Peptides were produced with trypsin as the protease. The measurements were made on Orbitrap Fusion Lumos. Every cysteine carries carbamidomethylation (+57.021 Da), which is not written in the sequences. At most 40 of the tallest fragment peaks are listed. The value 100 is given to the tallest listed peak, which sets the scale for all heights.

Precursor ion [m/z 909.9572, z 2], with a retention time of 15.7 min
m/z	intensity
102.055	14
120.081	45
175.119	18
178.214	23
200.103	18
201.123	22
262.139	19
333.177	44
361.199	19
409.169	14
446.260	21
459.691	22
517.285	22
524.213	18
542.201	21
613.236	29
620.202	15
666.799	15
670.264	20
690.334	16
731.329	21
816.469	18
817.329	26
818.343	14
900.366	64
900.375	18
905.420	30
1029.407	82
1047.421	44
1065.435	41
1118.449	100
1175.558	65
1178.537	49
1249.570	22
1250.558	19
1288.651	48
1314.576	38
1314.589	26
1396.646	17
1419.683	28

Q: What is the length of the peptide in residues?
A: A total of 16 residues.

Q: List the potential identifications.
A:
* SLAQMLDEDTVVGVWR, 99%

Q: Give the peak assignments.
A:
y10 1175.558
y11 1288.651
y12 1419.683
b2 201.123
y4 517.285
y2 361.199
y7 816.469
y1 175.119
imm(E) 102.055

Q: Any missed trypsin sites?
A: Missed sites: 0.